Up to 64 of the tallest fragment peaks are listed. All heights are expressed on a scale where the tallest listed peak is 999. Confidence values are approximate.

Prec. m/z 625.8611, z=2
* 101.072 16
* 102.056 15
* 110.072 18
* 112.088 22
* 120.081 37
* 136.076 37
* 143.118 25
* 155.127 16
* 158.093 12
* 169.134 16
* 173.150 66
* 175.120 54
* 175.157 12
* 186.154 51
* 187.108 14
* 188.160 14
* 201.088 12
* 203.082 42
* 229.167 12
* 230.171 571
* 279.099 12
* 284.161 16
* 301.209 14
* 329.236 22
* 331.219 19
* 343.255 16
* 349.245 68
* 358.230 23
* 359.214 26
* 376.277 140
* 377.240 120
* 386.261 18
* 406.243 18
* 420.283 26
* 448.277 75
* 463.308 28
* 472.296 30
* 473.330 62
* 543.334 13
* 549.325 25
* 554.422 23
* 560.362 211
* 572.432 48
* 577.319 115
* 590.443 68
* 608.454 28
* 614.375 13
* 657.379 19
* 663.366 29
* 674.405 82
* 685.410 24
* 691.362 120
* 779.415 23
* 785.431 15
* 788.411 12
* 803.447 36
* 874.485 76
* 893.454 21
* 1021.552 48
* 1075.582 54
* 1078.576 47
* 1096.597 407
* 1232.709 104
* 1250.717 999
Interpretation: [TMT6plex]-FAENPSK[TMT6plex], 0.99
PTMs: a TMT 6/10/11-plex tag on the N-terminus and a TMT 6/10/11-plex tag on K7 | Elemental formula: C51[13C]8H93N11[15N]2O16 | Theoretical neutral mass: 1249.7072 Da | Explained intensity: 64% | Bonds covered: 6 of 6 | Organism: Cupriavidus necator | Specificity: one end was not made by the enzyme | Residues whose order the peaks leave open: none
Annotation:
| m/z | ion |
|---|---|
| 1250.717 | parent |
| 230.171 | intact tag |
| 560.362 | y3 |
| 376.277 | y1 |
| 377.240 | b1 |
| 691.362 | b4 |
| 577.319 | b3 |
| 674.405 | y4 |
| 874.485 | y6 |
| 448.277 | b2 |
| 349.245 | a1 |
| 120.081 | imm F |
| 803.447 | y5 |
| 663.366 | a4 |
| 463.308 | y2 |
| 420.283 | a2 |
| 549.325 | a3 |
| 657.379 | y4-NH3 |
| 102.056 | imm E |
| 785.431 | y5-H2O |
| 543.334 | y3-NH3 |
| 788.411 | b5 |

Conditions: Derived from Cupriavidus necator H16. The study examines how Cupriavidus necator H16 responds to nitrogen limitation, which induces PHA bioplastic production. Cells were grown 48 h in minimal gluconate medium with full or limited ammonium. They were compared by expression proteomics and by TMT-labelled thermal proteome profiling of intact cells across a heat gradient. The sample: strain: H16; material: cells. Proteolysis: trypsin. Instrument for these spectra: Q Exactive. Processing: isotope clusters collapsed and converted to charge 1; other peaks left as measured.